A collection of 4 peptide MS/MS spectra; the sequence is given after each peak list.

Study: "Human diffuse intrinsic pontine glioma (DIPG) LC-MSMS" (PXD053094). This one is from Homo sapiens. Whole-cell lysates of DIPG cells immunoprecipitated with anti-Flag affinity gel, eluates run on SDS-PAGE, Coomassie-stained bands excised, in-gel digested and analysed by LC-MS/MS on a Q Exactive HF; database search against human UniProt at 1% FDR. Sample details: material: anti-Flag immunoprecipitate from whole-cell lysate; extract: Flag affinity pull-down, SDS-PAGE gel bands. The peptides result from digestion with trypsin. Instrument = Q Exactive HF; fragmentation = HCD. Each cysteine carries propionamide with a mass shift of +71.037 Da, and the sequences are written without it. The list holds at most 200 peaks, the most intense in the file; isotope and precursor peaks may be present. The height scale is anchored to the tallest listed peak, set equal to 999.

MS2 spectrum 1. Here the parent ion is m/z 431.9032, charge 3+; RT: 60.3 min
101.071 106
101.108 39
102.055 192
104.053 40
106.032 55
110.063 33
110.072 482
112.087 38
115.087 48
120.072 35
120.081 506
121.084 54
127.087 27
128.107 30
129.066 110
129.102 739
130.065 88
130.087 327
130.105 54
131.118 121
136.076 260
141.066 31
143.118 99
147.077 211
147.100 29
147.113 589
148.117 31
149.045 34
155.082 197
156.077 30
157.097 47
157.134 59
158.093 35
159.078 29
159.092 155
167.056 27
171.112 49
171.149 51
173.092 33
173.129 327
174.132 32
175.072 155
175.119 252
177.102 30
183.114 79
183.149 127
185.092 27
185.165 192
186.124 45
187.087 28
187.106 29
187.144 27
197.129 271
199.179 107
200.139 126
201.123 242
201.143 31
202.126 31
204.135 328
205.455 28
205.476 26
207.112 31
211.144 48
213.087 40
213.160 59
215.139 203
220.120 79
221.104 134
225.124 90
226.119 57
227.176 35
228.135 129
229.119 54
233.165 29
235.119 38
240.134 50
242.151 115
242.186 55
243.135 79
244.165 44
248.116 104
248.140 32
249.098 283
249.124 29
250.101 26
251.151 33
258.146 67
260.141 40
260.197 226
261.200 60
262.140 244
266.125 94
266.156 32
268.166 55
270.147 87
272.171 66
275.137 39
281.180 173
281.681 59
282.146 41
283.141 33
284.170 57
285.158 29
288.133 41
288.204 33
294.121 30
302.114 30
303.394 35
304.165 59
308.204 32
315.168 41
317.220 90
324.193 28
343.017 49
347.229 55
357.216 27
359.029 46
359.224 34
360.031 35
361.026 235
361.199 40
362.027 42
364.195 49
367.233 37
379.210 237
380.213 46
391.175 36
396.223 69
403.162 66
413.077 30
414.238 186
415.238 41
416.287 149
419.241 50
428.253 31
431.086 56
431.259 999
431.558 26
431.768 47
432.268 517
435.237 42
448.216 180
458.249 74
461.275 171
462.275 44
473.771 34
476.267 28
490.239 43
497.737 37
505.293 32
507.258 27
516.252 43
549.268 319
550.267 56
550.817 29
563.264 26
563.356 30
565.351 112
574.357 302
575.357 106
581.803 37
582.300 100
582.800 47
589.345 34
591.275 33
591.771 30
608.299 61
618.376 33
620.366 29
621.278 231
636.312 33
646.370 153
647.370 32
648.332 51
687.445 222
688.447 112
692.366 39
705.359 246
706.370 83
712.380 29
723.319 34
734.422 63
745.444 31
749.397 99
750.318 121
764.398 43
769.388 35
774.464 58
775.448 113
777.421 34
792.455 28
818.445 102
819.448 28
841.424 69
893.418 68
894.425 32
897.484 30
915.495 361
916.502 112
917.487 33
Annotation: 147.113: y1 +K; 262.140: y2 +D; 448.216: y3 +W; 549.268: y4 +T; 275.137: y4++; 648.332: y5 +V; 705.359: y6 +G; 818.445: y7 +L; 915.495: y8 +P; 458.249: y8++; 242.151: b2 +LQ; 379.210: b3 +H; 476.267: b4 +P; 589.345: b5 +L; 646.370: b6 +G; 745.444: b7 +V; 129.102: y1-H2O; 130.087: y1-NH3; 897.484: y8-H2O; 581.803: y10-H2O++; 582.300: y10-NH3++; 225.124: b2-NH3; 361.199: b3-H2O; 618.376: a6; 240.134: internal GVT-H2O; 258.146: internal GVT; 268.166: internal PLG; 367.233: internal PLGV; 403.162: internal TWD; 101.071: Imm-Q; 101.108: Imm-K; 110.072: Imm-H; 159.092: Imm-W; 130.105: y1-H2O iso1; 148.117: y1 iso1; 380.213: b3 iso1; 550.267: y4 iso1; 582.800: y10-NH3++ iso1; 647.370: b6 iso1; 819.448: y7 iso1; 916.502: y8 iso1
Best hit: LQHPLGVTWDK (confident, 99%)
Chemical formula: C60H92N16O16
Calculated monoisotopic mass: 1292.6877 Da
Mass error: +0.0 ppm
Explained intensity: 29%
Bonds covered: 9 of 10
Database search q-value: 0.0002
Measured neutral mass: 1292.688 Da

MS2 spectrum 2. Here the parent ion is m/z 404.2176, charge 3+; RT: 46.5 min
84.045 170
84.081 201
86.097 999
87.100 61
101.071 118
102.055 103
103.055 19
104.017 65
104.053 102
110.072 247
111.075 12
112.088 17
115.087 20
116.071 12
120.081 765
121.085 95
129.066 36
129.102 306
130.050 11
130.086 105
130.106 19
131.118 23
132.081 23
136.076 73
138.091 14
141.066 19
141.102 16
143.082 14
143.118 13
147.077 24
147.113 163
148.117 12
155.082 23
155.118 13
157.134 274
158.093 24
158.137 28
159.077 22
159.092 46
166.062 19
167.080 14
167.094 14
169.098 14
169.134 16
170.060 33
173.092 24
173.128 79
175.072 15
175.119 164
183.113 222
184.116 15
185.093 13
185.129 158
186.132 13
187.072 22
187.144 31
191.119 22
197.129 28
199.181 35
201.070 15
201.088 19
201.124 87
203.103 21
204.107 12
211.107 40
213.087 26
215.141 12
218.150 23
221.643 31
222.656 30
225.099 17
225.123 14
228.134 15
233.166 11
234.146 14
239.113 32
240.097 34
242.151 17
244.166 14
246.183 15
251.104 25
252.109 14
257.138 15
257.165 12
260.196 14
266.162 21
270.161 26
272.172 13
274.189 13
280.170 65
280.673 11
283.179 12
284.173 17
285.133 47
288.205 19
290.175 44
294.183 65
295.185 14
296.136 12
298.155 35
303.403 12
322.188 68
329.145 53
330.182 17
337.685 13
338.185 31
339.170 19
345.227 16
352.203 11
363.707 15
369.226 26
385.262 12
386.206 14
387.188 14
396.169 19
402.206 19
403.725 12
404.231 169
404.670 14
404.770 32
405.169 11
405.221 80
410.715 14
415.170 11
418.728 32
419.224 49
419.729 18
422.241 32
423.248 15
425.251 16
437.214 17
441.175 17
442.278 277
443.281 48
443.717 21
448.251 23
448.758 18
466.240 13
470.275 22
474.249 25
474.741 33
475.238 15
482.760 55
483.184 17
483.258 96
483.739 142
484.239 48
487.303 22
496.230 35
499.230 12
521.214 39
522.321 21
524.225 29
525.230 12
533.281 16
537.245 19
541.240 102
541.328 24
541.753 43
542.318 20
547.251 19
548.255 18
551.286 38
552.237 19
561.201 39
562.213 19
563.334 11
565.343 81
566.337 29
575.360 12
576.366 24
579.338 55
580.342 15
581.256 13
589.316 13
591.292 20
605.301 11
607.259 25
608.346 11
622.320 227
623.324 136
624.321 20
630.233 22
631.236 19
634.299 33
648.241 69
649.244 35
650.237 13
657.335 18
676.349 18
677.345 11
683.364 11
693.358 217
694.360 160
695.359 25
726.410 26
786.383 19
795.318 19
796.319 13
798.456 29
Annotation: 175.119: y1 +R; 274.189: y2 +V; 345.227: y3 +A; 442.278: y4 +P; 221.643: y4++; 579.338: y5 +H; 290.175: y5++; 726.410: y6 +F; 363.707: y6++; 158.093: y1-NH3; 257.165: y2-NH3; 425.251: y4-NH3; 419.224: y7-NH3++; 483.258: y8-NH3++; 211.107: b2-H2O; 339.170: b3-H2O; 102.055: a1; 201.124: a2; 84.045: Imm-E-H2O; 101.071: Imm-Q; 110.072: Imm-H; 112.088: Imm-R-NH3; 120.081: Imm-F; 111.075: Imm-H iso1; 121.085: Imm-F iso1; 419.729: y7-NH3++ iso1; 443.281: y4 iso1; 580.342: y5 iso1
Best hit: EVQQFHPAVR (fairly confident, 90%)
Chemical formula: C54H83N17O15
Calculated monoisotopic mass: 1209.6255 Da
Mass error: +4.5 ppm
Explained intensity: 26%
Bonds covered: 6 of 9
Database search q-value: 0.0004
Measured neutral mass: 1209.631 Da

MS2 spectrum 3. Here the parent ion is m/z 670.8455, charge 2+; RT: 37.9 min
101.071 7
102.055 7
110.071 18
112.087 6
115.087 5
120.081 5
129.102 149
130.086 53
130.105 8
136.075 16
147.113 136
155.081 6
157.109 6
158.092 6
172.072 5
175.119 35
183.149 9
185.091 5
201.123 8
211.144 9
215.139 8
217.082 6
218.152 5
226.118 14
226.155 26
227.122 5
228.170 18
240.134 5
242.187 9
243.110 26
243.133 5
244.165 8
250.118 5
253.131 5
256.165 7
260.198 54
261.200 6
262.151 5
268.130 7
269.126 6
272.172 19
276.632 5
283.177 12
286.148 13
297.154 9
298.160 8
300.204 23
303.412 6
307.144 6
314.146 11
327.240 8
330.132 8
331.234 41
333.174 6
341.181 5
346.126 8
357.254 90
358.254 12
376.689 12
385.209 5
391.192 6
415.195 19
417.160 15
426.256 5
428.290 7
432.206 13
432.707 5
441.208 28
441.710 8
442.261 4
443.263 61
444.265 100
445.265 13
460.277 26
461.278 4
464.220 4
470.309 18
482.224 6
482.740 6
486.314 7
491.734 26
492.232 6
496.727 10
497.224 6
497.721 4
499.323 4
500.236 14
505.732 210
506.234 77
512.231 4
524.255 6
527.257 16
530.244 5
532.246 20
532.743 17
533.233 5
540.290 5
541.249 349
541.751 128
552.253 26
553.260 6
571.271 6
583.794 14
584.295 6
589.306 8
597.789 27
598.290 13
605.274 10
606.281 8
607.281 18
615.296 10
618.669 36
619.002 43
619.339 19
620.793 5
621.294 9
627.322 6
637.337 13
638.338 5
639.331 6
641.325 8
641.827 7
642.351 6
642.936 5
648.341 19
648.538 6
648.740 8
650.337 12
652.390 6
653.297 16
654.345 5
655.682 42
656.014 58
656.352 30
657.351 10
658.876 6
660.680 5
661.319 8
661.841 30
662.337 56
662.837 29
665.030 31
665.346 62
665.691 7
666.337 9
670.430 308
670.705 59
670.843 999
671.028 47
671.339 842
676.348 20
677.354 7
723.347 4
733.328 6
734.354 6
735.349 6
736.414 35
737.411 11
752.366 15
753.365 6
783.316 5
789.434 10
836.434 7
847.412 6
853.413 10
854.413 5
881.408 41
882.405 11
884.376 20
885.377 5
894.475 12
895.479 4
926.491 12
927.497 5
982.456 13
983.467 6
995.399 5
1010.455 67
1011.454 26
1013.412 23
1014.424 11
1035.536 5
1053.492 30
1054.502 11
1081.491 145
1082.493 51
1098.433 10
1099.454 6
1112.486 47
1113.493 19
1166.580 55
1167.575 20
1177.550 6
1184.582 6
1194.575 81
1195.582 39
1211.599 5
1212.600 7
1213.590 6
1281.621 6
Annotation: 147.113: y1 +K; 260.198: y2 +I; 331.234: y3 +A; 460.277: y4 +E; 676.348: y6 +SE; 789.434: y7 +L; 926.491: y8 +H; 1184.582: y10 +EE; 286.148: b2 +RE; 415.195: b3 +E; 552.253: b4 +H; 665.346: b5 +L; 333.174: b5++; 752.366: b6 +S; 376.689: b6++; 881.408: b7 +E; 441.208: b7++; 1010.455: b8 +E; 505.732: b8++; 1081.491: b9 +A; 541.249: b9++; 1194.575: b10 +I; 597.789: b10++; 129.102: y1-H2O; 130.086: y1-NH3; 242.187: y2-H2O; 442.261: y4-H2O; 1166.580: y10-H2O; 583.794: y10-H2O++; 269.126: b2-NH3; 734.354: b6-H2O; 735.349: b6-NH3; 432.206: b7-H2O++; 496.727: b8-H2O++; 532.246: b9-H2O++; 1177.550: b10-NH3; 524.255: a4; 853.413: a7; 982.456: a8; 1053.492: a9; 661.841: parent-H2O++; 662.337: parent-NH3++; 670.843: parent++; 201.123: internal LS; 217.082: internal SE; 330.132: internal EEA; 346.126: internal SEE; 417.160: internal SEEA; 102.055: Imm-E; 110.071: Imm-H; 112.087: Imm-R-NH3; 130.105: y1-H2O iso1; 261.200: y2 iso1; 432.707: b7-H2O++ iso1; 441.710: b7++ iso1; 461.278: y4 iso1; 497.224: b8-H2O++ iso1; 497.721: b8-H2O++ iso2; 506.234: b8++ iso1; 532.743: b9-H2O++ iso1; 541.751: b9++ iso1; 553.260: b4 iso1; 584.295: y10-H2O++ iso1; 598.290: b10++ iso1; 662.837: parent-NH3++ iso1; 671.339: parent++ iso1; 677.354: y6 iso1; 753.365: b6 iso1; 854.413: a7 iso1; 882.405: b7 iso1; 927.497: y8 iso1; 983.467: a8 iso1; 1011.454: b8 iso1; 1054.502: a9 iso1; 1082.493: b9 iso1; 1167.575: y10-H2O iso1; 1195.582: b10 iso1
Best hit: REEHLSEEAIK (confident, 99%)
Chemical formula: C56H93N17O21
Calculated monoisotopic mass: 1339.6732 Da
Mass error: +2.4 ppm
Explained intensity: 69%
Bonds covered: 10 of 10
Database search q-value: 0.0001
Measured neutral mass: 1339.676 Da

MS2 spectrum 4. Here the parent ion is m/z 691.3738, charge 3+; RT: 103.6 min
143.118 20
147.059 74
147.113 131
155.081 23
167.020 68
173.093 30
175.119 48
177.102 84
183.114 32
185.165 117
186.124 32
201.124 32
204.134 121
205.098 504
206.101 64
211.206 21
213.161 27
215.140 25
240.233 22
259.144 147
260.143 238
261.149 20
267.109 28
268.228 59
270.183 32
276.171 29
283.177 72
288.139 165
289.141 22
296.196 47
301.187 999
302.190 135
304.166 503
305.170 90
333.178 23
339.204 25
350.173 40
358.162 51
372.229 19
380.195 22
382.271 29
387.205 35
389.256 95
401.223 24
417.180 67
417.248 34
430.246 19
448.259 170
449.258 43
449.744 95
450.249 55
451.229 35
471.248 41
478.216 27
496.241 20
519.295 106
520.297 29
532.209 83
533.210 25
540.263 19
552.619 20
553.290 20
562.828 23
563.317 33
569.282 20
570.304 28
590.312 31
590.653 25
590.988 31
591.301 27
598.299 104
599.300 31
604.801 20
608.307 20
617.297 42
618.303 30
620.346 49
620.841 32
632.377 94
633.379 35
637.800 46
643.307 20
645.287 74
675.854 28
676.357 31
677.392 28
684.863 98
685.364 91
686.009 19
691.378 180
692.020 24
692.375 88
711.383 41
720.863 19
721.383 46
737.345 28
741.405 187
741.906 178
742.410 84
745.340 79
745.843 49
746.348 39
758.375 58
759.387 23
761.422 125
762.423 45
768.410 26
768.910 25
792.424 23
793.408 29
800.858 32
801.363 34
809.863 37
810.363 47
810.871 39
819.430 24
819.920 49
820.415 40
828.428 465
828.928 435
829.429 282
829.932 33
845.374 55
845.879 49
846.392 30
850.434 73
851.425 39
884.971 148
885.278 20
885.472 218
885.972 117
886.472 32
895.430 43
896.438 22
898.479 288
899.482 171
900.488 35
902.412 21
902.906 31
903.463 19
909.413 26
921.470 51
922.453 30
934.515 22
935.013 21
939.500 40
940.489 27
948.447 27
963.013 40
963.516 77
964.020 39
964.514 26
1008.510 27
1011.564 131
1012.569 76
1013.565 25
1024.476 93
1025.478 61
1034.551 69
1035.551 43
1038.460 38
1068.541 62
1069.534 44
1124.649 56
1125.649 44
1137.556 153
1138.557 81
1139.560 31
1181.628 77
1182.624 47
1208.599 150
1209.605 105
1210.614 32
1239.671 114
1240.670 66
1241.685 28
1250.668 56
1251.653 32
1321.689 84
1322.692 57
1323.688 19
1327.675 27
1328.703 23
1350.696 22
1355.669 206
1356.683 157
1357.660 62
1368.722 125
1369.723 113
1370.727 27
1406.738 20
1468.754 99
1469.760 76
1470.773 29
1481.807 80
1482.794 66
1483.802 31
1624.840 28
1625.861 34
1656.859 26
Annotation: 147.113: y1 +K; 204.134: y2 +G; 301.187: y3 +P; 448.259: y4 +F; 519.295: y5 +A; 632.377: y6 +I; 761.422: y7 +E; 898.479: y8 +H; 449.744: y8++; 1011.564: y9 +I; 1124.649: y10 +L; 562.828: y10++; 1239.671: y11 +D; 620.346: y11++; 1368.722: y12 +E; 684.863: y12++; 1481.807: y13 +L; 741.405: y13++; 828.428: y14++ +C; 884.971: y15++ +I; 590.312: y15+++; 934.515: y16++ +V; 963.013: y17++ +G; 205.098: b2 +FG; 304.166: b3 +V; 417.248: b4 +I; 591.301: b5 +C; 948.447: b8 +LED; 720.863: b12++; 1624.840: b14 +IA; 186.124: y2-H2O; 283.177: y3-H2O; 430.246: y4-H2O; 1350.696: y12-H2O; 675.854: y12-H2O++; 676.357: y12-NH3++; 819.430: y14-H2O++; 819.920: y14-NH3++; 768.410: b13-H2O++; 177.102: a2; 276.171: a3; 389.256: a4; 155.081: internal PG; 185.165: internal VI-CO; 213.161: internal VI; 260.143: internal IC-CO; 267.109: internal HE; 270.183: internal GVI; 288.139: internal IC; 358.162: internal LED; 380.195: internal IHE; 387.205: internal VIC; 401.223: internal ICL; 417.180: internal CLE; 451.229: internal HEIA; 471.248: internal LEDL; 532.209: internal CLED; 206.101: b2 iso1; 261.149: internal IC-CO iso1; 289.141: internal IC iso1; 302.190: y3 iso1; 305.170: b3 iso1; 450.249: y8++ iso1; 520.297: y5 iso1; 533.210: internal CLED iso1; 633.379: y6 iso1; 685.364: y12++ iso1; 741.906: y13++ iso1; 742.410: y13++ iso2; 762.423: y7 iso1; 768.910: b13-H2O++ iso1; 820.415: y14-NH3++ iso1; 828.928: y14++ iso1; 829.429: y14++ iso2; 829.932: y14++ iso3; 885.472: y15++ iso1; 885.972: y15++ iso2; 886.472: y15++ iso3; 899.482: y8 iso1; 900.488: y8 iso2; 935.013: y16++ iso1; 963.516: y17++ iso1; 964.020: y17++ iso2; 964.514: y17++ iso3; 1012.569: y9 iso1; 1013.565: y9 iso2; 1125.649: y10 iso1; 1240.670: y11 iso1; 1241.685: y11 iso2; 1369.723: y12 iso1; 1370.727: y12 iso2
Best hit: FGVICLEDLIHEIAFPGK (confident, 99%)
Chemical formula: C97H150N22O26S
Calculated monoisotopic mass: 2071.0812 Da
Mass error: +8.8 ppm
Explained intensity: 64%
Bonds covered: 17 of 17
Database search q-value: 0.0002
Measured neutral mass: 2071.100 Da